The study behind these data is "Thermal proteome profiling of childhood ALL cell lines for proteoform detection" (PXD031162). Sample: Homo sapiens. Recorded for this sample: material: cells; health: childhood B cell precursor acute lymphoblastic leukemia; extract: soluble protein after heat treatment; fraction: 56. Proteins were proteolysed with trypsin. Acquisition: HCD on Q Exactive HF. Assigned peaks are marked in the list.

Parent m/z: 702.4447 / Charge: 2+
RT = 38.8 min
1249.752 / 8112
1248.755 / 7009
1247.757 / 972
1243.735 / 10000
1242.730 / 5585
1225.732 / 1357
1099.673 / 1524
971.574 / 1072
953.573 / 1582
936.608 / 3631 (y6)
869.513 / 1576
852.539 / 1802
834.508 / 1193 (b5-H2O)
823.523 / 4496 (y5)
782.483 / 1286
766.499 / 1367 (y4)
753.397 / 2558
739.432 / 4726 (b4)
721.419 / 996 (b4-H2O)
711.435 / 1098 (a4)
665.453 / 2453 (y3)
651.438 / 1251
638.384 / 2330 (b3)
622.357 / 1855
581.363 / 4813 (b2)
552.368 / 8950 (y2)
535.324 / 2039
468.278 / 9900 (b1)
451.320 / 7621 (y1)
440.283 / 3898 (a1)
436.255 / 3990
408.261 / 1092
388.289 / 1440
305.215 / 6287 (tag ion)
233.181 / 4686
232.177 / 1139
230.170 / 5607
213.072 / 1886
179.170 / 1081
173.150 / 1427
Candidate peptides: {"(tmtpro)-YLGTITK(tmtpro)": 0.99}
Molecular formula: C53[13C]14H112N10[15N]4O17 | Monoisotopic mass: 1402.8681 Da | Cleavages seen: 6 of 6 | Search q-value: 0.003 | Source protein: COP9 signalosome complex subunit 6 (COPS6, Q7L5N1) | Position in protein: 291-297 | Peptide ends: one end was not made by the enzyme | Stretches of unproven order: none